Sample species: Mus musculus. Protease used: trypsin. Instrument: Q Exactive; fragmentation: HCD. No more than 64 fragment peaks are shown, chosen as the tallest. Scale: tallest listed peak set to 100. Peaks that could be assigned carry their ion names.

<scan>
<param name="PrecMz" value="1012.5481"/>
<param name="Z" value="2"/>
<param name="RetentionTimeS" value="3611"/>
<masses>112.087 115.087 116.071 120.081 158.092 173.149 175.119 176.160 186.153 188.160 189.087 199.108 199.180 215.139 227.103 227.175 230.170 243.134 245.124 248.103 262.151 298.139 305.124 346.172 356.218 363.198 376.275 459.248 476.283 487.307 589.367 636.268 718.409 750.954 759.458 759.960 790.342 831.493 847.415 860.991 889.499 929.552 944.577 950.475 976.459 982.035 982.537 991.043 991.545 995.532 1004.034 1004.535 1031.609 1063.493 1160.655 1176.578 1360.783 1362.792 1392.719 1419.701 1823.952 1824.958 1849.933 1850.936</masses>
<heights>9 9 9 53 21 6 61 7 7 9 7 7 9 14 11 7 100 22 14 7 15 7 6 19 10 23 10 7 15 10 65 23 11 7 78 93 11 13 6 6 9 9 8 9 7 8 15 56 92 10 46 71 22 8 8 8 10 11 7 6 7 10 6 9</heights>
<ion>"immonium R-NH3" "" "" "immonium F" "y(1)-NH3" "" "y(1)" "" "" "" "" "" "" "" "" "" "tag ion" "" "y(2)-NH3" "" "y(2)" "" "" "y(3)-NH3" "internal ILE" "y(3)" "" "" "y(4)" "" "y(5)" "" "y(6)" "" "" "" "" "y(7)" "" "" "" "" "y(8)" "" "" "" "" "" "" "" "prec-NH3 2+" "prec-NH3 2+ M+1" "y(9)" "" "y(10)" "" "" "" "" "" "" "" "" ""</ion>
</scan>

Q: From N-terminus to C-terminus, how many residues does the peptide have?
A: Residue count: 15.

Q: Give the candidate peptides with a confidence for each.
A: (+229.16)-FGSDK(+100.02)ESILELITSR
How sure: good

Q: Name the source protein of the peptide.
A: Annexin A6 (Anxa6, P14824), residues 36 to 50; it is shared, with other genes numbering 1.